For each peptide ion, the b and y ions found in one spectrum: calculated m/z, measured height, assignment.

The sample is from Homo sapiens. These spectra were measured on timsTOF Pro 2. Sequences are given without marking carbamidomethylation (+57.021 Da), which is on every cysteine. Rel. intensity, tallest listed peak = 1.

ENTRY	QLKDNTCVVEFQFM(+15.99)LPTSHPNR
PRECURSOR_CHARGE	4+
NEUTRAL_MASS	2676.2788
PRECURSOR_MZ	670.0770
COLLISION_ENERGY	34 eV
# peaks
386.21: 0.87 = y3,
404.71: 0.83 = y7++,
523.27: 0.65 = y4,
534.77: 0.82 = y9++,
594.29: 0.59 = b10++,
608.30: 1.00 = y10++,
672.33: 0.44 = y11++,
700.36: 0.78 = b6,
711.35: 0.53 = y6,
808.41: 0.55 = y7,
810.39: 0.65 = y13++,
859.92: 0.42 = y14++,
860.39: 0.74 = b7,
921.49: 0.48 = y8,
959.46: 0.72 = b8,
989.47: 0.61 = y16++,
1068.53: 0.56 = y9,
1187.57: 0.37 = b10,
1215.59: 0.61 = y10

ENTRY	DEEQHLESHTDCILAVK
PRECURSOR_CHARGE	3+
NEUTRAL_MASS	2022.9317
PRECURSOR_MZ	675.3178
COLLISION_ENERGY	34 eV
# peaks
245.08: 0.56 = b2,
246.18: 0.58 = y2,
320.12: 0.45 = b5++,
374.12: 0.43 = b3,
430.30: 0.45 = y4,
502.18: 0.38 = b4,
528.78: 0.59 = y9++,
543.39: 0.37 = y5,
553.23: 1.00 = b9++,
572.29: 0.69 = y10++,
636.82: 0.63 = y11++,
639.24: 0.42 = b5,
661.27: 0.37 = b11++,
693.36: 0.41 = y12++,
703.42: 0.48 = y6,
741.28: 0.70 = b12++,
752.32: 0.38 = b6,
761.89: 0.51 = y13++,
797.83: 0.30 = b13++,
818.44: 0.50 = y7,
825.92: 0.37 = y14++,
854.37: 0.39 = b14++,
881.36: 0.30 = b7,
889.89: 0.97 = b15++,
919.49: 0.30 = y8,
1143.58: 0.38 = y10

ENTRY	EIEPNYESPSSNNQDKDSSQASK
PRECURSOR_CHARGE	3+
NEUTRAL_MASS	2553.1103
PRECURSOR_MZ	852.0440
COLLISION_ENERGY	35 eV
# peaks
372.18: 0.84 = b3,
520.27: 0.57 = y5,
547.26: 0.77 = y10++,
583.27: 0.99 = b5,
746.34: 0.45 = b6,
796.86: 0.91 = y15++,
840.38: 0.99 = y16++,
850.43: 0.53 = y8,
875.38: 0.15 = b7,
904.90: 0.60 = y17++,
962.41: 0.35 = b8,
965.45: 0.49 = y9,
986.43: 0.14 = y18++,
1043.45: 1.00 = y19++,
1091.98: 0.42 = y20++,
1093.51: 0.83 = y10,
1156.50: 0.61 = y21++

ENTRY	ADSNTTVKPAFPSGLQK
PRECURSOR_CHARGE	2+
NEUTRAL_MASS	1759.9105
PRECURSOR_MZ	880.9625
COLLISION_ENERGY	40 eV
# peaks
489.19: 0.67 = b5,
532.31: 0.08 = y5,
590.24: 0.88 = b6,
629.36: 1.00 = y6,
689.31: 0.44 = b7,
776.43: 0.39 = y7,
847.47: 0.48 = y8,
944.52: 0.10 = y9,
1072.61: 0.71 = y10,
1132.56: 0.56 = b11,
1171.68: 0.38 = y11,
1272.73: 0.95 = y12

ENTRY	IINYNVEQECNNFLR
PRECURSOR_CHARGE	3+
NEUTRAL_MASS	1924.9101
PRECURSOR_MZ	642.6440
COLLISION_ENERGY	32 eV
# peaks
341.22: 0.30 = b3,
435.27: 0.42 = y3,
504.28: 0.15 = b4,
540.75: 0.39 = y8++,
549.31: 0.49 = y4,
618.32: 0.59 = b5,
654.80: 0.34 = y10++,
663.36: 0.35 = y5,
717.39: 0.28 = b6,
823.39: 1.00 = y6,
846.44: 0.30 = b7,
850.38: 0.21 = y13++,
952.43: 0.73 = y7,
1080.49: 0.26 = y8,
1103.54: 0.23 = b9,
1422.64: 0.20 = y11

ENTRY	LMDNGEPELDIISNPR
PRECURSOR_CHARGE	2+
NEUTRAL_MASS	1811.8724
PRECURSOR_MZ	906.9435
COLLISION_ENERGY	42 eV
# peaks
386.21: 0.75 = y3,
586.33: 0.40 = y5,
660.27: 1.00 = b6,
699.41: 0.48 = y6,
886.36: 0.55 = b8,
999.45: 0.99 = b9,
1153.62: 0.57 = y10,
1427.67: 0.86 = b13